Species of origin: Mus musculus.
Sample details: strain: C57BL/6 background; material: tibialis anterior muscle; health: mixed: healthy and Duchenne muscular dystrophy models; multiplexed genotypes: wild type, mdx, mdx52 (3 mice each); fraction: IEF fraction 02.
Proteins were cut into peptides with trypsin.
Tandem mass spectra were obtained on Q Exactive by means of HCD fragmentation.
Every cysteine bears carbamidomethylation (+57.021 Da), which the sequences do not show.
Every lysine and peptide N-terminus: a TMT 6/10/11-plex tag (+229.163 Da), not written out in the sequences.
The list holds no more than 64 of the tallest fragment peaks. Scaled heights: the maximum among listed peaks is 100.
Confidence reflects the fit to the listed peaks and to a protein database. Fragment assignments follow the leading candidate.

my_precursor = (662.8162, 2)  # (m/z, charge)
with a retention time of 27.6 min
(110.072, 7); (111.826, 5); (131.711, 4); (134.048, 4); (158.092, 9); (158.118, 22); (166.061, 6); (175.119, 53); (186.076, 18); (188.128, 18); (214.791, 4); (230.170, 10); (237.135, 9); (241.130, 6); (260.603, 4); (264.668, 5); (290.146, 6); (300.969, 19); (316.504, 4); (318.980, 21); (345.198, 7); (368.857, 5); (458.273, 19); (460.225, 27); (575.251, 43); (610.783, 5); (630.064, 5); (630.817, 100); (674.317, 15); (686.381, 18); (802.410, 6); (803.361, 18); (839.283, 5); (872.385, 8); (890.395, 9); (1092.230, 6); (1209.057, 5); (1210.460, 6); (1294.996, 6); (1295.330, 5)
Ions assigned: 175.119 = y1 +R, 345.198 = b1 +D, 460.225 = b2 +D, 575.251 = b3 +D, 674.317 = b4 +V, 803.361 = b5 +E, 890.395 = b6 +S, 158.092 = y1-NH3, 458.273 = y4-CH4SO, 686.381 = y6-CH4SO, 872.385 = b6-H2O, 630.817 = precursor-CH4SO(2+), 230.170 = tag ion
Proposed sequence: DDDVESIM[Oxidation]R
Match confidence: near certain
Alternatives: none in contention
Formula: C50[13C]4H90N13[15N]O22S; Calculated monoisotopic mass: 1323.6179 Da; Precursor error: -0.1 ppm; Matched intensity: 61%; Cleavages seen: 7 of 8; Precursor neutral mass: 1323.618 Da